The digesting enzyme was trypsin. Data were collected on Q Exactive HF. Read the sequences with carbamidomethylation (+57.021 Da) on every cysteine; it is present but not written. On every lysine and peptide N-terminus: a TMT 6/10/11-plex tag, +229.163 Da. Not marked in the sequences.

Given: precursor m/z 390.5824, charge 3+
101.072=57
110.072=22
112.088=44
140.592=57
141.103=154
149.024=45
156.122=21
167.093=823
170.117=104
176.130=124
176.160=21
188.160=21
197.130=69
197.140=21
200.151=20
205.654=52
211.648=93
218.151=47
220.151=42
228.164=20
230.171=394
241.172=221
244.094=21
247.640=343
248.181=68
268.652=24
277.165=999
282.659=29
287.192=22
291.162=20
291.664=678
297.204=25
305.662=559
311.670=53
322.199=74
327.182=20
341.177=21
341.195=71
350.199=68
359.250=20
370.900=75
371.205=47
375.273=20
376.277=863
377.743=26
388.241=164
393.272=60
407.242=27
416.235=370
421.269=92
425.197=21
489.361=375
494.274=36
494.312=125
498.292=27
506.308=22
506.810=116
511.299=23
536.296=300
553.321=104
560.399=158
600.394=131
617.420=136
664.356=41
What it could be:
1. PEPGAIK - high, 95%
Mods: only the fixed ones | Molecular formula: C48[13C]8H94N10[15N]2O14 | Theoretical neutral mass: 1168.7222 Da | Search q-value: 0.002 | Cleavage: one end was not made by the enzyme
Matched peaks:
376.277: y1
489.361: y2
560.399: y3
617.420: y4
553.321: b3
359.250: y1-NH3
600.394: y4-NH3
230.171: cleaved tag